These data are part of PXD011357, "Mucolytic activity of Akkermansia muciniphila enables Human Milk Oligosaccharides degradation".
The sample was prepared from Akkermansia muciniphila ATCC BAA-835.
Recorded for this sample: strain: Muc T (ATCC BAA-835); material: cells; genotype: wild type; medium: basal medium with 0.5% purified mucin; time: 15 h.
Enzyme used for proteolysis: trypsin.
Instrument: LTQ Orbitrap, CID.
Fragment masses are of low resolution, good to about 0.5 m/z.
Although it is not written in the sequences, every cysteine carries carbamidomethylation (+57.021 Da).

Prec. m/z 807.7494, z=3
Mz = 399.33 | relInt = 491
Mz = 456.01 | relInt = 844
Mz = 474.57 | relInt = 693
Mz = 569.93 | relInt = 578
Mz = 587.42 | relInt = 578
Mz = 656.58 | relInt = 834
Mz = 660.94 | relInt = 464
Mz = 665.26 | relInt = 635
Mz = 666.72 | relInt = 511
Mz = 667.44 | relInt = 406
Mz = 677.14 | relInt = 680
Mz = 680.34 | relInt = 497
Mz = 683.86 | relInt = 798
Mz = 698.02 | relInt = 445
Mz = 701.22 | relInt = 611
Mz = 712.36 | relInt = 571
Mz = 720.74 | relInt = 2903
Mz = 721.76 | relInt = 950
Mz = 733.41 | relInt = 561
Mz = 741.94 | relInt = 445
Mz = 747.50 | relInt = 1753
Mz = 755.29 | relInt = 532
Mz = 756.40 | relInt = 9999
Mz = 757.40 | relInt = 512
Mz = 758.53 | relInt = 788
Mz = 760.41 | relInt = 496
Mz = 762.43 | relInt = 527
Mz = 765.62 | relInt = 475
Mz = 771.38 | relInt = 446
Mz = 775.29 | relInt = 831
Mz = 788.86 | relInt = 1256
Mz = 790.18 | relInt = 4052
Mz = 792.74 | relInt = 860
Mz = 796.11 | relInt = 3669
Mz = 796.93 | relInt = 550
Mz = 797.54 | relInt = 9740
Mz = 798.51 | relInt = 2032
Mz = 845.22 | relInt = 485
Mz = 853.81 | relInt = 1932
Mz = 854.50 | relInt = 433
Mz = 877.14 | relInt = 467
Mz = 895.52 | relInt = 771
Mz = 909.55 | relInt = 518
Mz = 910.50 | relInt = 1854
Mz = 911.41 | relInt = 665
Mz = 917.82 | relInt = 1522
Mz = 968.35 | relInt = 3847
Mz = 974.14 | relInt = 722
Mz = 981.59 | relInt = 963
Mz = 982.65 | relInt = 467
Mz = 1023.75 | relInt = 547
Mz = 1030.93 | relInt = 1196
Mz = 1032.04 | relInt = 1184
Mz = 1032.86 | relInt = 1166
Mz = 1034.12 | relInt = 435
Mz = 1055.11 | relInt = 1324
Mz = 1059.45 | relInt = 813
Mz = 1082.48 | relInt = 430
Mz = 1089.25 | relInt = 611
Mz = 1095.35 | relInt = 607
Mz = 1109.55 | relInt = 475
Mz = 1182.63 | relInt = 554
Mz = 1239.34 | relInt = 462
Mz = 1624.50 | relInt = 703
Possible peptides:
1. CGYEHPTPIQEQAIPIILEGR: 65%
2. CGYEHPTPIQEQAIPLILEGR: 30%
Peak annotations for the first candidate: 399.33 y(7)++ | 456.01 y(8)++ | 587.42 y(5) | 656.58 b(11)++ | 683.86 y(12)++ | 720.74 b(12)++ | 747.50 b(13)-H2O++ | 756.40 b(13)++ | 788.86 y(14)++ | 797.54 y(7) | 798.51 y(7) isotope | 845.22 b(7) | 910.50 y(8) | 911.41 y(8) isotope | 917.82 b(16)++ | 981.59 y(9) | 982.65 y(9) isotope | 1030.93 b(18)++ | 1109.55 y(10)